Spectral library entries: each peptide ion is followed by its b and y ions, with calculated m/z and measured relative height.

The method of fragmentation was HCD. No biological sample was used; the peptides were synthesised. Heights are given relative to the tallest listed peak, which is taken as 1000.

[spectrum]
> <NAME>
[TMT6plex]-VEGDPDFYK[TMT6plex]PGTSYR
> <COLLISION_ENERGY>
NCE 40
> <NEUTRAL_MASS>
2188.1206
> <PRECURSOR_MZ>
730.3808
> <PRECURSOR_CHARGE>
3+
#m/z	rel. int.	assignment
175.119	360	y1
329.239	300	b1
338.182	60	y2
425.214	60	y3
458.281	210	b2
515.303	120	b3
519.301	40	y7++
526.262	30	y4
583.283	50	y5
600.832	30	y8++
630.330	1000	b4
674.367	210	y9++
680.336	480	y6
727.382	20	b5
731.880	20	y10++
755.403	40	b9++
780.406	180	y11++
842.409	280	b6
866.431	10	y13++
989.478	50	b7
1008.012	10	b14++
1037.594	40	y7
1152.541	30	b8
1200.657	30	y8
1347.726	30	y9
1559.806	30	y11

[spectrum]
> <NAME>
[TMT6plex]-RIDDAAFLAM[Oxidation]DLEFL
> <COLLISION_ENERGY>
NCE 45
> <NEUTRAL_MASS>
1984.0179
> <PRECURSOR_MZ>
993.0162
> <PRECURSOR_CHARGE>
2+
#m/z	rel. int.	assignment
132.102	110	y1
279.170	140	y2
386.271	330	b1
499.355	80	b2
509.780	1000	b7++
566.322	460	b8++
601.840	200	b9++
614.382	560	b3
729.409	910	b4
800.446	210	b5
871.484	600	b6
1018.552	450	b7
1131.636	120	b8
1202.673	50	b9

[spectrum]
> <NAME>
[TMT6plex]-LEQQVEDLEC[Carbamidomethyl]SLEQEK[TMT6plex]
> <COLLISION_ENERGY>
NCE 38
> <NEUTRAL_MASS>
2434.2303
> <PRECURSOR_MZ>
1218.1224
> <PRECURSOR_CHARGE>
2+
#m/z	rel. int.	assignment
343.254	500	b1
376.276	1000	y1
472.297	820	b2
505.318	410	y2
600.355	560	b3
633.377	500	y3
728.414	890	b4
762.419	350	y4
827.482	400	b5
875.504	180	y5
956.525	270	b6
962.536	220	y6
1071.552	750	b7
1122.566	250	y7
1184.636	120	b8
1251.609	150	y8
1313.679	170	b9
1364.693	160	y9
1479.720	60	y10
1608.762	60	y11